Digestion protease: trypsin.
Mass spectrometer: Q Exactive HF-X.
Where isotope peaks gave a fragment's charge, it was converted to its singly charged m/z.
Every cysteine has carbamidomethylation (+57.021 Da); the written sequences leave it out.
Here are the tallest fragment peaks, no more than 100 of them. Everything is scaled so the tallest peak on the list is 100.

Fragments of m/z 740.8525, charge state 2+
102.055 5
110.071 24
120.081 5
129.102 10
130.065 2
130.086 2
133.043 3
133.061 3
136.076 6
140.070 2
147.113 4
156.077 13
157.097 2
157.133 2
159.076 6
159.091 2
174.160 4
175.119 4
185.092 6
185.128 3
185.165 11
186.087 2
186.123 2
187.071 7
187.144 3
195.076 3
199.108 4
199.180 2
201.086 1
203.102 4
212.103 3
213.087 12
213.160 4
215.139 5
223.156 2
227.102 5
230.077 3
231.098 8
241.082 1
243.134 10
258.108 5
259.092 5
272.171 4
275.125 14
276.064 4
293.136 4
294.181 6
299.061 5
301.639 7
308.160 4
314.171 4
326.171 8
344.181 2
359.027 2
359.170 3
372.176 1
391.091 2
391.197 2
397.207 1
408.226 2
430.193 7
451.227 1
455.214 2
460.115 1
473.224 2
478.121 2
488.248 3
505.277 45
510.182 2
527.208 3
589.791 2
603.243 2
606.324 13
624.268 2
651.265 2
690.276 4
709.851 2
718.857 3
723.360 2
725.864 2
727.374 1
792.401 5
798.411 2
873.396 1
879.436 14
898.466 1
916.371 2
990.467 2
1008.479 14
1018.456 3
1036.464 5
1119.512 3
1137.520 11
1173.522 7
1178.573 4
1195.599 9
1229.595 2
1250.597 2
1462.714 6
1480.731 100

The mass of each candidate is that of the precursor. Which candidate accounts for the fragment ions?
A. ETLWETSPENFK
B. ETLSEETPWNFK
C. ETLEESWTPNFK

Option C. Matched b and y fragment ions: 7 for A, 8 for B and 13 for C.

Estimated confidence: 99%
Annotated peaks:
mz,ion
102.06,a1
120.08,imm F
129.10,y1-H2O
130.09,y1-NH3
147.11,y1
159.09,imm W
203.10,a2
213.09,b2-H2O
231.10,b2
294.18,y2
326.17,b3-H2O
344.18,b3
359.17,int. PNF
372.18,int. LEE
391.20,y3-NH3
408.23,y3
455.21,b4-H2O
473.22,b4
488.25,y4-NH3
505.28,y4
606.32,y5
792.40,y6
879.44,y7
990.47,y8-H2O
1008.48,y8
1119.51,y9-H2O
1137.52,y9
1250.60,y10